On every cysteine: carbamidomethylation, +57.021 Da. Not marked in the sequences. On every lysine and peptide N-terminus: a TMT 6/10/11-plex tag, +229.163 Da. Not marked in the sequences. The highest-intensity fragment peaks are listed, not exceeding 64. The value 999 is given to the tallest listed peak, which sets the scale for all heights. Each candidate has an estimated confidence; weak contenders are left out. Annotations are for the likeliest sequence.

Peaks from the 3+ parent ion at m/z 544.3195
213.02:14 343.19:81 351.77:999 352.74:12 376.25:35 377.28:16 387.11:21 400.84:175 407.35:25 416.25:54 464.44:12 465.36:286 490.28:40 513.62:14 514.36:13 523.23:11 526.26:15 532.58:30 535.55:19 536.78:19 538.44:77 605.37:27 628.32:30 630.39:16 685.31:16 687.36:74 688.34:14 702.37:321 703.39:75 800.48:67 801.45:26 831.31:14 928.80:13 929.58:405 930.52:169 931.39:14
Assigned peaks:
  376.25 y1
  490.28 y2
  605.37 y3
  702.37 y4
  351.77 y4^2
  416.25 y5^2
  630.39 b4
  687.36 b5
  800.48 b6
  400.84 b6^2
  929.58 b7
  465.36 b7^2
  628.32 b10^2
  407.35 y5-H2O^2
  538.44 prec-H2O^3
  688.34 b5 13C
  703.39 y4 13C
  801.45 b6 13C
  930.52 b7 13C
Sequence: VTISGLEPDNK
P(correct): 99%
Modified residues: only the fixed ones | Elemental formula: C66[13C]8H125N15[15N]2O23 | Explained intensity: 90% | Cleavages seen: 7 of 10 | Protein: Tenascin-X (TNXB, P22105) | Protein positions: 2356-2366

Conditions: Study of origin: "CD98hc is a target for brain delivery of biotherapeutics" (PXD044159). Sample origin: Homo sapiens. enzyme=trypsin. Fragmentation: CID; instrument: Orbitrap Fusion. Low-resolution MS/MS; allow 0.5 m/z on fragment masses.